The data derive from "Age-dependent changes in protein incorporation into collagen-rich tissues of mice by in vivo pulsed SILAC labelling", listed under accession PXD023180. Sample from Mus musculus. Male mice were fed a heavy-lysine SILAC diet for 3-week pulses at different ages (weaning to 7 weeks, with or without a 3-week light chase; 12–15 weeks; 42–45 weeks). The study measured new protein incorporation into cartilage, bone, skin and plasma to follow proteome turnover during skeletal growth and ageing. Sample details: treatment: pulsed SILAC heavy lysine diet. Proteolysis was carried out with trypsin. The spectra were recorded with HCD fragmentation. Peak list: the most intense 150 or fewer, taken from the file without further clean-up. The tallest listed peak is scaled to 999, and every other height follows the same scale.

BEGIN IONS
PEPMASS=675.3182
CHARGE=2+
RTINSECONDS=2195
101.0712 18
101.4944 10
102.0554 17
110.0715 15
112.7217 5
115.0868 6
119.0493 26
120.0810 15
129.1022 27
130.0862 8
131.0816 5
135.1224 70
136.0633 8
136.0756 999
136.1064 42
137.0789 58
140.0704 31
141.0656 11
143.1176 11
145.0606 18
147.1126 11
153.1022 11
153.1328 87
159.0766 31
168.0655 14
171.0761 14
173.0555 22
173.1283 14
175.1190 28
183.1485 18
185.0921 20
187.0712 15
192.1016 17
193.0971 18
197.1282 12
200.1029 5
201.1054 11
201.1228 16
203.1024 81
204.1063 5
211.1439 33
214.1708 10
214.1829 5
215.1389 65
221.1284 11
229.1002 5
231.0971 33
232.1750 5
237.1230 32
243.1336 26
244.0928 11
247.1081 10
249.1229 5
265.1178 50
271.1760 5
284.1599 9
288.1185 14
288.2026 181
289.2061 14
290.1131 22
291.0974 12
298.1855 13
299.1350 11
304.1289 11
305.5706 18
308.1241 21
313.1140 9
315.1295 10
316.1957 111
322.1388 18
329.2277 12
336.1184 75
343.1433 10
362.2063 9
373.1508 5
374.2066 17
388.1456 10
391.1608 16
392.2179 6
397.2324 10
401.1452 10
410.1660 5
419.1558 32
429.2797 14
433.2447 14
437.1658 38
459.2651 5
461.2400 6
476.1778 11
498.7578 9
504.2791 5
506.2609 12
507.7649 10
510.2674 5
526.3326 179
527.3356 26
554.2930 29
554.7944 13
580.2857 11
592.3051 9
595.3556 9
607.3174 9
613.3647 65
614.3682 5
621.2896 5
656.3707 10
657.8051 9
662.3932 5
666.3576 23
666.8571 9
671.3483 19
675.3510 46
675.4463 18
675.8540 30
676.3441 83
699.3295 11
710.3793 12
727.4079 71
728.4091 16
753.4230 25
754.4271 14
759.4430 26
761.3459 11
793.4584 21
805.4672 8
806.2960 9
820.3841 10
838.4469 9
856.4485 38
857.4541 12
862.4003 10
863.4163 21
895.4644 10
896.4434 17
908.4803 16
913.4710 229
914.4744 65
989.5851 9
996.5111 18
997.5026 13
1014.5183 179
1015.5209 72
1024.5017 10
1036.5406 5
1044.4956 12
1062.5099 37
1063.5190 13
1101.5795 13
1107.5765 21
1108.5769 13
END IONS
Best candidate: DGYTGENSPLYK[+6.0201]
ID confidence: 99%
Next best: nothing close
Mods: a heavy SILAC label on K12; Precursor error: -1.8 ppm; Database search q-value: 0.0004; Order not shown by the fragments: D1-G2
Peak annotations: Imm-Y = 136.0756 | y8 = 913.4710 | y4 = 526.3326 | y9 = 1014.5183 | y2 = 316.1957 | y1 = 153.1328 | b3 = 336.1184 | y9 iso1 = 1015.5209 | y6 = 727.4079 | y1-H2O = 135.1224 | y5 = 613.3647 | y8 iso1 = 914.4744 | Imm-Y iso1 = 137.0789 | int YT = 265.1178 | y1-NH3 = 136.1064 | b4 = 437.1658 | y7 = 856.4485 | int PL = 211.1439 | b4-H2O = 419.1558 | int YT-CO = 237.1230 | int TG = 159.0766 | y4 iso1 = 527.3356 | b2 = 173.0555 | a3 = 308.1241 | int SP = 185.0921 | int GYT = 322.1388 | y9-H2O = 996.5111 | a2 = 145.0606 | int PL-CO = 183.1485 | Imm-E = 102.0554 | y8-NH3 = 896.4434 | int PLY = 374.2066 | y6 iso1 = 728.4091 | int GE = 187.0712 | y3 = 429.2797 | int TGE = 288.1185 | y2-H2O = 298.1855 | y7 iso1 = 857.4541 | y6-NH3 = 710.3793 | int NSP = 299.1350 | int GYT-H2O = 304.1289 | y10-H2O++ = 580.2857 | int TG-H2O = 141.0656 | int EN = 244.0928 | b5-H2O = 476.1778 | y9++ = 507.7649 | y8-H2O = 895.4644 | int YT-H2O = 247.1081 | int GENS = 388.1456 | y9-H2O++ = 498.7578 | y7-H2O = 838.4469 | b8-H2O = 806.2960 | y5-H2O = 595.3556 | int SPLY = 461.2400 | y5 iso1 = 614.3682 | int TG-CO = 131.0816